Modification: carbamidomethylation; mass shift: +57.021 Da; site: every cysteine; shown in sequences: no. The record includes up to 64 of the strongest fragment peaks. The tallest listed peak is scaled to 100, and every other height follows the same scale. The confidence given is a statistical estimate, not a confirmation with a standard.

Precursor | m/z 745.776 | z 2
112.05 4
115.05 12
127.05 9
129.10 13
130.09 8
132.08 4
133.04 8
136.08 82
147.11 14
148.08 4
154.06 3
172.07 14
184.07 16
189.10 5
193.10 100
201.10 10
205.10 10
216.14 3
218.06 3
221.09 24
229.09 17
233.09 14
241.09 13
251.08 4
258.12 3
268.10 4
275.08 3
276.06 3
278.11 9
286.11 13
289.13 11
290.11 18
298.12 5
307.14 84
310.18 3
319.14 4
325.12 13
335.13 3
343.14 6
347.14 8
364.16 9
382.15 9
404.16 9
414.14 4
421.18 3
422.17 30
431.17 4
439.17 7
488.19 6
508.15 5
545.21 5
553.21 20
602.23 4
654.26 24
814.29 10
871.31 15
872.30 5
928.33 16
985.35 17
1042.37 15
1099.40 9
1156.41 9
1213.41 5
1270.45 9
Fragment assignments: [(193.10, "a2"), (307.14, "y2"), (136.08, "Y immonium"), (422.17, "y3"), (221.09, "b2"), (654.26, "y5"), (553.21, "y4"), (290.11, "y2-NH3"), (229.09, "int. GGGG"), (985.35, "y9"), (928.33, "y8"), (871.31, "y7"), (1042.37, "y10"), (172.07, "int. GGG"), (147.11, "y1"), (129.10, "y1-H2O"), (115.05, "int. GG"), (289.13, "y2-H2O"), (814.29, "y6"), (1099.40, "y11"), (404.16, "y3-H2O"), (278.11, "b3"), (1270.45, "y14"), (1156.41, "y12"), (130.09, "y1-NH3"), (133.04, "C(cam) immonium"), (488.19, "b7-H2O"), (545.21, "b8-H2O"), (508.15, "int. CTMD"), (602.23, "b9-H2O"), (431.17, "b6-H2O"), (275.08, "int. GGC"), (335.13, "b4"), (276.06, "int. DC"), (218.06, "int. GC")]
Leading candidate: GYGGGGGGGGCTMDCK
ID confidence: 0.99
Other possibilities: none in contention
Modifications: only the fixed ones
Monoisotopic mass: 1489.5384 Da
Explained intensity: 76%
Bonds covered: 14 of 15

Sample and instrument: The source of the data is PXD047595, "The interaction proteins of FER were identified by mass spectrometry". Sampled organism(s): Arabidopsis thaliana. Digestion protease: trypsin. How were the spectra acquired? On Q Exactive Plus, using HCD.